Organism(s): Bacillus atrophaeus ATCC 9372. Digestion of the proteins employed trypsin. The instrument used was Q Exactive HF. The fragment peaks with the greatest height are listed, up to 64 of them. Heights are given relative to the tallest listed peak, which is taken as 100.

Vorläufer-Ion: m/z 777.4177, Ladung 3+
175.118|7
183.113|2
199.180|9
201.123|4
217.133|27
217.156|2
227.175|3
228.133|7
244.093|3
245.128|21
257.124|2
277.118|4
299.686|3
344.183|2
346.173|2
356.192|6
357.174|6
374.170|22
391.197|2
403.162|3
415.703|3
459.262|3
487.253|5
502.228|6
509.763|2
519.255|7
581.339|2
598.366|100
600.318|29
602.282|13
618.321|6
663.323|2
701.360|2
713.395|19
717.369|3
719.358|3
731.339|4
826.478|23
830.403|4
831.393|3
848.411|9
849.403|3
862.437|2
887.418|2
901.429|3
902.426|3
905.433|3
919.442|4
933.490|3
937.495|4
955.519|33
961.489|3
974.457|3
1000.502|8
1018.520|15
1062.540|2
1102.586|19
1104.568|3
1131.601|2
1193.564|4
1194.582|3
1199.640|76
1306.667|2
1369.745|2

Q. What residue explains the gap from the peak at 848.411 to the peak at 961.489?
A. The observed gap, 113.078, agrees with the residue mass of leucine or isoleucine (L/I), 113.084.

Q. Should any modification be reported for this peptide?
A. No, none to report.

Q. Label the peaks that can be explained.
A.
175.12,y1
598.37,y5
299.69,y5²⁺
713.40,y6
826.48,y7
955.52,y8
1102.59,y9
1199.64,y10
600.32,y10²⁺
1369.75,y12
228.13,b2
356.19,b3
519.26,b4
618.32,b5
848.41,b7
961.49,b8
1018.52,b9
1131.60,b10
581.34,y5-NH3
502.23,b4-NH3
701.36,b6-H2O
830.40,b7-H2O
831.39,b7-NH3
1000.50,b9-H2O
183.11,internal-VT-H2O
201.12,internal-VT
217.13,internal-PF-CO
245.13,internal-PF
257.12,internal-QQ
277.12,internal-FE
344.18,internal-TEL
374.17,internal-PFE
391.20,internal-QYV
487.25,internal-IPFE
602.28,internal-PFEID

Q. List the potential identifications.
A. VQQYVTELGIPFEIDPNLVR
Certainty: 99%

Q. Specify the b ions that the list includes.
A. b2, b3, b4, b5, b7, b8, b9 and b10.

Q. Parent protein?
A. Histidine--tRNA ligase (hisS, A0ABM5LZI4), residues 239 to 258.

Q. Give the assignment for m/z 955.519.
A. m/z 955.519 represents y8, namely the last 8 residues (EIDPNLVR), charge 1+.